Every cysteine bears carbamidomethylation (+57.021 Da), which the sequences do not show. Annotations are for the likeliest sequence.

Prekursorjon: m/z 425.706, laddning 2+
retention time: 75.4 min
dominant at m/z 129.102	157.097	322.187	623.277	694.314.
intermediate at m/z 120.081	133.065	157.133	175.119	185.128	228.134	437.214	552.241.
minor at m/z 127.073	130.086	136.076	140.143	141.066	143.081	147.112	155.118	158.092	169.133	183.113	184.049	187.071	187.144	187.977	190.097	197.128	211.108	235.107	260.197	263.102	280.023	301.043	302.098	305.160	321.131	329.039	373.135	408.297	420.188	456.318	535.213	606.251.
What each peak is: 175.12 y1 +R, 322.19 y2 +F, 437.21 y3 +D, 552.24 y4 +D, 623.28 y5 +A, 694.31 y6 +A, 157.10 b1 +(+43.01)-L, 228.13 b2 +A, 158.09 y1-NH3, 305.16 y2-NH3, 420.19 y3-NH3, 535.21 y4-NH3, 606.25 y5-NH3, 129.10 a1, 143.08 internal AA, 187.07 internal AD, 235.11 internal DF-CO, 263.10 internal DF, 302.10 internal ADD, 373.14 internal AADD, 120.08 immonium F
Candidate peptides:
1. (+43.01)-LAADDFR	90%
Modified residues: carbamylation on the N-terminus; Formula: C36H55N11O13; Explained intensity: 82%

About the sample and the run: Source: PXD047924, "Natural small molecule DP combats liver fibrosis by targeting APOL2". Sample from Homo sapiens. Proteolysis: trypsin. Fragmentation was carried out by HCD, with Q Exactive as the instrument.